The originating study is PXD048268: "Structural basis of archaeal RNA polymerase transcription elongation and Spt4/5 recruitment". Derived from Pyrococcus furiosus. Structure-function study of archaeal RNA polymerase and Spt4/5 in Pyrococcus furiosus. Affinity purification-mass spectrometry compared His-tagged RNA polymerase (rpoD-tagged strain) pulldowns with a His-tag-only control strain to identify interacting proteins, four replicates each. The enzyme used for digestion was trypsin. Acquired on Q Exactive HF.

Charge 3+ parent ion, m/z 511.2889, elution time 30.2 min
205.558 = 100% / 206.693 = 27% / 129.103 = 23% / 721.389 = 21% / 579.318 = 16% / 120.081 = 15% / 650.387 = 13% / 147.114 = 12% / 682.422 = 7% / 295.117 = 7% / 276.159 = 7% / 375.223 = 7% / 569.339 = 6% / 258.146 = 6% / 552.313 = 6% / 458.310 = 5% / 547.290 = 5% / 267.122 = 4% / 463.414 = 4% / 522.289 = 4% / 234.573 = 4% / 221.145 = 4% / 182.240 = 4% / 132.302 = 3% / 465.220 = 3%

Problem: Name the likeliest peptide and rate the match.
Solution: KALQQLEAAGFVEK (99%)

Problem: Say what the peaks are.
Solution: immonium F = 120.081; y_1-H2O = 129.103; y_1 = 147.114; b_4++ = 221.145; y_2-H2O = 258.146; y_2 = 276.159; y_3 = 375.223; y_4 = 522.289; b_5-NH3 = 552.313; b_5 = 569.339; y_5 = 579.318; b_6 = 682.422; y_7 = 721.389

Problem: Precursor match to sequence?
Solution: Compared with the calculated m/z (511.2875), the error amounts to +2.8 ppm.